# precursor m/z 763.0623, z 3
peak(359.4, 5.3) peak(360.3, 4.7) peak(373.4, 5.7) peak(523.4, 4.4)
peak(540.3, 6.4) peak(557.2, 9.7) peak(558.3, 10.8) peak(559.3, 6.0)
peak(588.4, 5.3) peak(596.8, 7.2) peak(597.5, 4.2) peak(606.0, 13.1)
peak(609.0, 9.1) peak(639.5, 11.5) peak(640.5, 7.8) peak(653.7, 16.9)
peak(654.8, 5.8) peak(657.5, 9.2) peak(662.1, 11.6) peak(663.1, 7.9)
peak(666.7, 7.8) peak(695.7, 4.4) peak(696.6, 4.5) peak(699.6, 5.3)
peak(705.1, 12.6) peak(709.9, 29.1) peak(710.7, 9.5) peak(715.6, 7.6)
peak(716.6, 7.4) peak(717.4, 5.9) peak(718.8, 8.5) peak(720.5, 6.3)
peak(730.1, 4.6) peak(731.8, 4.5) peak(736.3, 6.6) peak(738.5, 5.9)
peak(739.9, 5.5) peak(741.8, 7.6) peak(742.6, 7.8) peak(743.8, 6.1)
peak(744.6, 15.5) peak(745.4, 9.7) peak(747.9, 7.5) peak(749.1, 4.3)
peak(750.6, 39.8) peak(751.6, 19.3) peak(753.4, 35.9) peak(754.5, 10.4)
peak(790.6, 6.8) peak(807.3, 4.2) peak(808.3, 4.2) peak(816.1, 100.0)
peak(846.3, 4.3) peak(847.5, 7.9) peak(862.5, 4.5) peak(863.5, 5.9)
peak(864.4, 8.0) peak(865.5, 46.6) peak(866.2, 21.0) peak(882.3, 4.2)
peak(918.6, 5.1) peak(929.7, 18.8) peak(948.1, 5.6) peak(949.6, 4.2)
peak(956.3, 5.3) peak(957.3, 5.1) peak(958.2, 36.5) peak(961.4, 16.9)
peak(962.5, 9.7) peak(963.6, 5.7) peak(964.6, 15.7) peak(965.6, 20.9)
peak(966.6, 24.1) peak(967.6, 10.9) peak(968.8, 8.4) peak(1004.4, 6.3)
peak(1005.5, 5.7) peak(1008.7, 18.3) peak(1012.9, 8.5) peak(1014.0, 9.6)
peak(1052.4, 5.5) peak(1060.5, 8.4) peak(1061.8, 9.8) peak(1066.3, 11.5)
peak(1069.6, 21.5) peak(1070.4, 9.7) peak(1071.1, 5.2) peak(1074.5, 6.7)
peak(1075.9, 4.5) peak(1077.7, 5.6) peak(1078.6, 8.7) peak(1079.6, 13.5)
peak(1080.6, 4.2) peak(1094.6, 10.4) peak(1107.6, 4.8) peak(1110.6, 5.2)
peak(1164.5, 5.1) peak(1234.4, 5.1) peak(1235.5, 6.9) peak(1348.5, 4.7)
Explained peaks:
y7+	847.5
y8+	918.6
y11++	609.0
y13++	709.9
y15++	816.1
y16++	865.5
y17++	929.7
y18++	958.2
y19++	1008.7
y20++	1066.3
y21++	1094.6
b6+	558.3
b19++	964.6
b21++	1071.1
b7+ or y12-H2O++	657.5
Match: VGDTGQVVLSDINAAMLNEGRK (confidence 0.99)
Mods: none
Theoretical neutral mass: 2286.1638 Da
Error: +0.6 ppm
Bond coverage: 13 of 21
Order not fixed by the main ion series: V8-L9, S10-D11, I12-A14, M16-E19, G20-R21

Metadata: The study covers Bathymodiolus thermophilus and Bathymodiolus azoricus. Sample conditions: material: gill tissue. Protein digestion was performed with trypsin. Fragments were measured at unit resolution, so match them within 0.5 m/z.